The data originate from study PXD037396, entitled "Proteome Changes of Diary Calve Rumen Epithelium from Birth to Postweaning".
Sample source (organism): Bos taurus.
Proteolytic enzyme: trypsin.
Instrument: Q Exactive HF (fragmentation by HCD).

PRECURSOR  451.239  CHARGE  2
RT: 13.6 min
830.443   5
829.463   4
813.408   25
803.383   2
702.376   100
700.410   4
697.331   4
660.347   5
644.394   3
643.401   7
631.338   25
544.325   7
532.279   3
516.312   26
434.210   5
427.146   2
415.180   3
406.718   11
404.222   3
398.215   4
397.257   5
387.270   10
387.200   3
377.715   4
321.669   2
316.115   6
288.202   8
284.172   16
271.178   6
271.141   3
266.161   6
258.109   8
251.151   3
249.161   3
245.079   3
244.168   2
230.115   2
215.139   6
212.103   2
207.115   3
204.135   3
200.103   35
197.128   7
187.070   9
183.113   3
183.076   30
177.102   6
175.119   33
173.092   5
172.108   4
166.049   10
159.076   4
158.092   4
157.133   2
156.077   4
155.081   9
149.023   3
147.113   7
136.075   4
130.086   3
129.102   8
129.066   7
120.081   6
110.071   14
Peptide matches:
* AQADEVLR (prob. 0.99)
PTMs: none; Chemical formula: C37H64N12O14; Theoretical neutral mass: 900.4665 Da; Bonds covered: 6 of 7
What each peak is: 702.38 y6; 200.10 b2; 175.12 y1; 183.08 b2-NH3; 516.31 y4; 813.41 y7-NH3; 631.34 y5; 406.72 y7-H2O++; 387.27 y3; 187.07 int. AD; 288.20 y2; 271.18 y2-NH3; 316.12 int. ADE; 159.08 int. AD-CO; 158.09 y1-NH3; 172.11 a2; 245.08 int. DE; 415.18 int. ADEV; 271.14 b3